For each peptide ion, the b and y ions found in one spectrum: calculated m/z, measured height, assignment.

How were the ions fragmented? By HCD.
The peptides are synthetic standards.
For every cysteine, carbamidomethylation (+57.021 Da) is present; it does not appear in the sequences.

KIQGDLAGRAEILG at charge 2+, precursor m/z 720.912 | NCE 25
(189.123, 0.080) (y2)
(242.186, 0.107) (b2)
(302.207, 0.031) (y3)
(370.245, 0.097) (b3)
(470.272, 0.023) (b9 2+)
(542.293, 0.126) (b5)
(570.312, 0.289) (b11 2+)
(600.323, 0.060) (y12 2+)
(626.854, 0.774) (b12 2+)
(655.377, 0.063) (b6)
(656.865, 0.031) (y13 2+)
(683.396, 1.000) (b13 2+)
(715.410, 0.126) (y7)
(726.414, 0.044) (b7)
(786.447, 0.162) (y8)
(899.531, 0.223) (y9)
(939.537, 0.027) (b9)
(1014.558, 0.052) (y10)
(1071.579, 0.355) (y11)
(1139.617, 0.032) (b11)
(1199.638, 0.474) (y12)
(1312.722, 0.127) (y13)

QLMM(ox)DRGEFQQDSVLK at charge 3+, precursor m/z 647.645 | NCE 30
(147.113, 0.319) (y1)
(242.150, 0.149) (b2)
(260.197, 0.306) (y2)
(359.265, 0.030) (y3)
(373.190, 0.020) (b3)
(446.297, 0.215) (y4)
(482.759, 0.035) (y8 2+)
(561.324, 0.202) (y5)
(653.841, 0.125) (y11 2+)
(689.383, 0.345) (y6)
(711.355, 0.321) (y12 2+)
(784.872, 0.356) (y13 2+)
(791.354, 0.028) (b6)
(817.441, 0.201) (y7)
(850.393, 1.000) (y14 2+)
(906.935, 0.138) (y15 2+)
(964.510, 0.130) (y8)

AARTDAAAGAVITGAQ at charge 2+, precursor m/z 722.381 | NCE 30
(143.081, 0.003) (b2)
(147.076, 1.000) (y1)
(218.114, 0.356) (y2)
(275.135, 0.226) (y3)
(299.183, 0.024) (b3)
(364.688, 0.009) (b8 2+)
(376.183, 0.540) (y4)
(393.199, 0.155) (b9 2+)
(400.230, 0.011) (b4)
(428.717, 0.440) (b10 2+)
(478.251, 0.383) (b11 2+)
(489.267, 0.180) (y5)
(515.257, 0.080) (b5)
(534.793, 0.070) (b12 2+)
(585.317, 0.117) (b13 2+)
(586.294, 0.048) (b6)
(588.335, 0.030) (y6)
(613.828, 0.041) (b14 2+)
(649.347, 0.017) (b15 2+)
(657.331, 0.096) (b7)
(659.372, 0.005) (y7)
(716.394, 0.009) (y8)
(728.369, 0.107) (b8)
(785.390, 0.117) (b9)
(787.431, 0.009) (y9)
(856.427, 0.500) (b10)
(955.496, 0.686) (b11)
(1068.580, 0.445) (b12)
(1169.627, 0.185) (b13)
(1226.649, 0.134) (b14)
(1297.686, 0.206) (b15)

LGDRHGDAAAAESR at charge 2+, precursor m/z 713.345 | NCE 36
(175.119, 0.258) (y1)
(262.151, 0.900) (y2)
(482.733, 0.202) (b10 2+)
(492.728, 0.151) (y10 2+)
(570.779, 0.558) (y11 2+)
(675.342, 1.000) (y7)
(751.348, 0.914) (b7)
(847.390, 0.248) (y9)
(984.449, 0.507) (y10)

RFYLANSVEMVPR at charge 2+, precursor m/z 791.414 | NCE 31
(175.119, 0.582) (y1)
(272.172, 0.746) (y2)
(502.281, 0.856) (y4)
(540.777, 0.433) (b9 2+)
(1002.504, 0.365) (y9)
(1080.547, 1.000) (b9)
(1211.588, 0.391) (b10)
(1310.656, 0.783) (b11)
(1425.719, 0.861) (y12)